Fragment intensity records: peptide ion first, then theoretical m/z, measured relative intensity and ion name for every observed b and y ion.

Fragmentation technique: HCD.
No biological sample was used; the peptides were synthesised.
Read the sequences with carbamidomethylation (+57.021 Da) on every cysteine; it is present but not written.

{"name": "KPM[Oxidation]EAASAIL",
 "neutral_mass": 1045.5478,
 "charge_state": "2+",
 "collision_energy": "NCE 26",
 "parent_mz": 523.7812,
 "mz": [132.102, 245.186, 322.657, 366.173, 401.692, 458.234, 573.270, 644.307, 731.339, 802.376, 915.460],
 "intensity": [13, 9, 1, 2, 8, 1, 1, 2, 7, 100, 27],
 "assignment": ["y1", "y2", "b6^2", "b7^2", "b8^2", "b9^2", "b5", "b6", "b7", "b8", "b9"]}

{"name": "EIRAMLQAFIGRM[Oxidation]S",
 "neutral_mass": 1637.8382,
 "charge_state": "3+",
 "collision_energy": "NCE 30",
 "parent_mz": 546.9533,
 "mz": [106.050, 243.134, 253.085, 290.150, 301.160, 357.702, 363.684, 399.235, 421.731, 457.250, 466.208, 470.272, 579.292, 601.313, 693.887, 698.863, 714.397, 726.360, 797.397, 842.455, 913.492, 925.456, 1060.561],
 "intensity": [6, 2, 2, 15, 3, 6, 10, 1, 18, 21, 100, 2, 77, 29, 3, 4, 45, 51, 41, 26, 48, 4, 18],
 "assignment": ["y1", "b2", "y2", "y5^2", "b5^2", "b6^2", "y6^2", "b3", "b7^2", "b8^2", "y4", "b4", "y5", "b5", "b12^2", "y12^2", "b6", "y6", "y7", "b7", "b8", "y8", "b9"]}

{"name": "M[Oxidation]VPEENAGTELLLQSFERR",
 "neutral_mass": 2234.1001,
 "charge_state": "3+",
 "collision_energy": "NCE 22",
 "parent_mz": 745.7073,
 "mz": [175.119, 247.111, 331.220, 344.164, 473.206, 602.249, 696.386, 724.896, 760.415, 817.436, 881.958, 946.479, 995.005, 1044.540],
 "intensity": [1, 23, 1, 1, 1, 1, 1, 1, 1, 2, 3, 2, 100, 1],
 "assignment": ["y1", "b2", "y2", "b3", "b4", "b5", "y11^2", "y12^2", "y13^2", "y14^2", "y15^2", "y16^2", "y17^2", "y18^2"]}

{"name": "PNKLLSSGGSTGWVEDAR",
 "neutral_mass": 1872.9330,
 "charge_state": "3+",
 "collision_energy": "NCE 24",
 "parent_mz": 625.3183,
 "mz": [175.119, 212.103, 246.156, 283.687, 295.151, 327.203, 340.198, 361.183, 388.190, 416.701, 427.740, 453.282, 467.225, 471.256, 490.226, 510.741, 521.780, 539.252, 550.291, 566.366, 567.762, 589.294, 643.330, 653.398, 654.794, 692.865, 711.336, 740.430, 757.386, 767.878, 775.373, 814.899, 832.395, 850.418, 854.473, 888.947, 933.442, 941.505, 1020.474, 1042.553, 1077.496, 1099.574, 1134.517, 1285.654],
 "intensity": [6, 5, 41, 2, 6, 2, 11, 11, 14, 3, 5, 8, 13, 7, 58, 3, 17, 2, 9, 16, 4, 100, 22, 7, 12, 16, 9, 6, 7, 6, 42, 35, 89, 3, 8, 13, 16, 10, 6, 6, 4, 15, 3, 4],
 "assignment": ["y1", "b2", "y2", "b5^2", "y5^2", "b6^2", "b3", "y3", "y6^2", "y7^2", "b9^2", "b4", "y8^2", "b10^2", "y4", "y9^2", "b11^2", "y10^2", "b12^2", "b5", "y11^2", "y5", "b13^2", "b6", "y13^2", "b14^2", "y14^2", "b7", "b15^2", "y15^2", "y6", "b16^2", "y7", "b17^2", "b9", "y17^2", "y8", "b10", "y9", "b11", "y10", "b12", "y11", "b13"]}

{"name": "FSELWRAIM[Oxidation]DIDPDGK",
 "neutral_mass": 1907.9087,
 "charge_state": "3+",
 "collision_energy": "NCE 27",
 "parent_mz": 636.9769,
 "mz": [147.113, 204.134, 235.108, 364.150, 416.214, 445.730, 453.697, 477.234, 502.272, 531.241, 575.789, 623.808, 633.303, 644.325, 663.314, 716.848, 759.352, 773.390, 819.415, 837.911, 881.427, 890.452, 906.387, 1003.536, 1019.471],
 "intensity": [11, 35, 41, 22, 100, 4, 4, 8, 2, 12, 4, 15, 3, 10, 2, 69, 11, 54, 3, 77, 77, 8, 16, 7, 3],
 "assignment": ["y1", "y2", "b2", "b3", "y4", "b7^2", "y8^2", "b4", "b8^2", "y5", "b9^2", "y11^2", "b10^2", "y6", "b5", "y12^2", "y7", "y13^2", "b6", "y14^2", "y15^2", "b7", "y8", "b8", "y9"]}

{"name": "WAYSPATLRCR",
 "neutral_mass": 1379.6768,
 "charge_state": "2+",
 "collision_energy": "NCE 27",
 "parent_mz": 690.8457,
 "mz": [175.119, 258.124, 421.187, 437.240, 480.756, 508.219, 562.287, 597.806, 873.472, 960.504, 1123.568, 1206.572],
 "intensity": [44, 100, 38, 48, 23, 23, 82, 42, 79, 22, 16, 24],
 "assignment": ["y1", "b2", "b3", "y7^2", "y8^2", "b4", "y9^2", "y10^2", "y7", "y8", "y9", "b10"]}

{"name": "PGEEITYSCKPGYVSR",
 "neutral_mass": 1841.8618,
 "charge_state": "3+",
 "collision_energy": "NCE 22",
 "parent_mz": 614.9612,
 "mz": [155.081, 175.119, 284.124, 339.682, 403.730, 413.167, 483.745, 526.251, 527.261, 581.304, 608.793, 627.298, 659.316, 678.357, 715.858, 780.380, 790.362, 791.366, 844.901, 873.412, 1037.424, 1165.519],
 "intensity": [21, 3, 23, 25, 7, 32, 8, 38, 30, 9, 29, 14, 76, 100, 34, 29, 8, 7, 33, 60, 9, 5],
 "assignment": ["b2", "y1", "b3", "y6^2", "y7^2", "b4", "y8^2", "b5", "y9^2", "y5", "y10^2", "b6", "y11^2", "y6", "y12^2", "y13^2", "b7", "b14^2", "y14^2", "y15^2", "b9", "b10"]}

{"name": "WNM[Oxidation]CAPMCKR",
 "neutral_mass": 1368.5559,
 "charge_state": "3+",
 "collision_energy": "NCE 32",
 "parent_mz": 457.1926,
 "mz": [175.119, 232.126, 297.646, 301.130, 303.214, 346.173, 381.691, 448.165, 461.706, 463.245, 535.224, 592.246, 594.285, 608.196, 679.233, 691.338, 762.375, 922.406],
 "intensity": [19, 1, 1, 3, 6, 32, 6, 8, 7, 23, 11, 10, 22, 4, 2, 100, 18, 16],
 "assignment": ["y1", "y3^2", "y4^2", "b2", "y2", "y5^2", "y6^2", "b3", "y7^2", "y3", "y8^2", "y9^2", "y4", "b4", "b5", "y5", "y6", "y7"]}

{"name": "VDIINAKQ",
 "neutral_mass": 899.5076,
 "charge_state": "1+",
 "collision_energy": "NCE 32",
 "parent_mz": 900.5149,
 "mz": [147.076, 215.103, 275.171, 328.187, 346.208, 441.271, 460.251, 555.314, 573.336, 626.351, 686.420],
 "intensity": [12, 12, 59, 100, 30, 20, 48, 23, 16, 31, 17],
 "assignment": ["y1", "b2", "y2", "b3", "y3", "b4", "y4", "b5", "y5", "b6", "y6"]}

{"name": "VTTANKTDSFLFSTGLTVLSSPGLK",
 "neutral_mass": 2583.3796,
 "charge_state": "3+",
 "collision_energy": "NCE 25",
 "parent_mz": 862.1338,
 "mz": [147.113, 201.123, 260.197, 317.218, 373.208, 414.271, 451.271, 487.251, 501.303, 533.264, 586.848, 588.335, 589.806, 615.346, 630.364, 663.340, 701.419, 703.898, 706.856, 716.394, 785.891, 800.488, 831.421, 842.433, 892.957, 901.535, 918.453, 942.491, 999.033, 1014.619, 1042.549, 1065.521, 1071.641, 1172.688, 1178.605, 1192.639, 1259.721, 1325.674, 1406.789, 1412.706],
 "intensity": [6, 12, 3, 3, 7, 58, 2, 5, 77, 14, 3, 76, 30, 4, 3, 22, 100, 6, 11, 3, 15, 59, 7, 14, 20, 93, 8, 5, 6, 28, 4, 23, 52, 21, 35, 5, 20, 16, 10, 8],
 "assignment": ["y1", "b2", "y2", "y3", "b4", "y4", "y9^2", "b5", "y5", "b10^2", "y12^2", "y6", "b11^2", "b6", "y13^2", "b12^2", "y7", "y14^2", "b13^2", "b7", "b15^2", "y8", "b8", "b16^2", "b17^2", "y9", "b9", "b18^2", "b19^2", "y10", "b20^2", "b10", "y11", "y12", "b11", "y23^2", "y13", "b12", "y14", "b13"]}

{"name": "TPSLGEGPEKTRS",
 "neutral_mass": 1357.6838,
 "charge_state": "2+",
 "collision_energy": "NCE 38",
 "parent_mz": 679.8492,
 "mz": [199.108, 262.151, 286.140, 359.198, 363.199, 387.709, 399.224, 452.230, 456.245, 480.741, 491.294, 537.283, 549.277, 580.799, 585.288, 620.336, 627.328, 629.325, 642.309, 717.389, 739.362, 774.410, 868.405, 903.453, 960.474, 1073.559, 1160.591, 1257.643],
 "intensity": [50, 5, 31, 4, 16, 14, 5, 3, 6, 16, 20, 21, 1, 18, 3, 8, 3, 40, 1, 27, 1, 78, 1, 22, 100, 30, 46, 4],
 "assignment": ["b2", "y2", "b3", "y6^2", "y3", "y7^2", "b4", "y8^2", "b5", "y9^2", "y4", "y10^2", "b11^2", "y11^2", "b6", "y5", "b12^2", "y12^2", "b7", "y6", "b8", "y7", "b9", "y8", "y9", "y10", "y11", "y12"]}

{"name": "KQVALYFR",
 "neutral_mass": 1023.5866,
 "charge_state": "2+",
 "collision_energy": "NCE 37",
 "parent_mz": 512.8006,
 "mz": [175.119, 257.161, 299.671, 322.187, 356.229, 427.266, 485.251, 540.350, 598.335, 669.372, 703.414, 768.440, 896.499],
 "intensity": [21, 7, 1, 6, 4, 2, 16, 1, 18, 61, 1, 100, 63],
 "assignment": ["y1", "b2", "y4^2", "y2", "b3", "b4", "y3", "b5", "y4", "y5", "b6", "y6", "y7"]}

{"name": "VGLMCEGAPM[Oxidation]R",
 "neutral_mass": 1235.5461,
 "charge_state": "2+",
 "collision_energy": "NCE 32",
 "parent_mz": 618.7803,
 "mz": [157.097, 175.119, 270.181, 322.154, 401.222, 418.673, 419.207, 484.193, 490.244, 540.735, 547.266, 561.252, 676.308, 836.339, 967.379, 1080.464, 1137.485],
 "intensity": [18, 24, 84, 3, 6, 21, 51, 14, 11, 3, 75, 2, 56, 100, 47, 3, 14],
 "assignment": ["b2", "y1", "b3", "y2", "b4", "y7^2", "y3", "y8^2", "y4", "y9^2", "y5", "b5", "y6", "y7", "y8", "y9", "y10"]}

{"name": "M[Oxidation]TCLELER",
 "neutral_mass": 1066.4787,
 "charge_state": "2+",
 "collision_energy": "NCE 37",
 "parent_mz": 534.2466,
 "mz": [175.119, 249.090, 304.162, 330.190, 409.121, 410.205, 417.246, 460.729, 522.205, 546.288, 651.248, 659.372, 819.403, 920.451],
 "intensity": [56, 20, 23, 1, 9, 4, 66, 1, 1, 100, 1, 80, 83, 24],
 "assignment": ["y1", "b2", "y2", "y5^2", "b3", "y6^2", "y3", "y7^2", "b4", "y4", "b5", "y5", "y6", "y7"]}